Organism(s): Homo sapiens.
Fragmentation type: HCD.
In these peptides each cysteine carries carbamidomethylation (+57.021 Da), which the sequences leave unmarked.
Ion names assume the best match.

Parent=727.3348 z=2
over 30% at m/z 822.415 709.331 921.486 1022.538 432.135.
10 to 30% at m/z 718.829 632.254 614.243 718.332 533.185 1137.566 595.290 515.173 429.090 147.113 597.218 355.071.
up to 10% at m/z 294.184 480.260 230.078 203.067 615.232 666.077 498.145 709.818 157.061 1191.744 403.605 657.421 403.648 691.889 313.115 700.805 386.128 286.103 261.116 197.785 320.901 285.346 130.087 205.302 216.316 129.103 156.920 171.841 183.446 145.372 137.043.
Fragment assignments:
147.113  y1 +K
294.184  y2 +F
480.260  y3 +W
595.290  y4 +D
709.331  y5 +N
822.415  y6 +I
921.486  y7 +V
1022.538  y8 +T
1137.566  y9 +D
203.067  b2 +SD
432.135  b4 +ND
533.185  b5 +T
632.254  b6 +V
129.103  y1-H2O
130.087  y1-NH3
515.173  b5-H2O
614.243  b6-H2O
615.232  b6-NH3
718.332  prec-H2O++
718.829  prec-NH3++
230.078  int(DN)
Best match: SDNDTVINDWFK [confident]
Mods: none; Chemical formula: C64H92N16O23; Precursor error: +2.0 ppm; Cleavages seen: 10 of 11; Source protein: Rho GTPase-activating protein 12 (ARHGAP12, Q8IWW6); Location: 557-568; Organism: Homo sapiens; Neutral mass: 1452.655 Da; Residues the ladder does not order: S1-D2